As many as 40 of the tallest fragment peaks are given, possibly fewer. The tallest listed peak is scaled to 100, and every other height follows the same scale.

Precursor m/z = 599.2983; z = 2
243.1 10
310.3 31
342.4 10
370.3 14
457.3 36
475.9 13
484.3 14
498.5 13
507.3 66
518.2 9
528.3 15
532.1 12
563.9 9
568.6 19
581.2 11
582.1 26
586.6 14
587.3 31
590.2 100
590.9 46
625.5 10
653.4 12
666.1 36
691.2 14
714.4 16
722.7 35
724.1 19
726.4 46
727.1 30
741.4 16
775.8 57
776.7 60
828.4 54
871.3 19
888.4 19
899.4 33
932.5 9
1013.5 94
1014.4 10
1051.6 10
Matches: {"ALNANDAAFYK": "99%"}
Precursor error: -0.5 ppm
Share of listed intensity explained: 50%
Backbone bonds with an ion: 9 of 10
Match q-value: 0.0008
Precursor neutral mass: 1196.582 Da
Annotated peaks: 590.2 [parent-18(2+)], 1013.5 [y9], 507.3 [y9(2+)], 828.4 [y7], 457.3 [y3], 899.4 [y8], 310.3 [y2], 888.4 [b9], 741.4 [b8], 714.4 [y6], 528.3 [y4], 370.3 [b4], 484.3 [b5], 653.4 [b7-17], 1051.6 [b10], 1014.4 [y9 M+1], 563.9 [y10(2+)]

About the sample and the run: Species in the dataset: Bathymodiolus thermophilus and Bathymodiolus azoricus. Sample conditions: material: gill tissue. Digestion: trypsin. Fragments were measured at unit resolution, so match them within 0.5 m/z.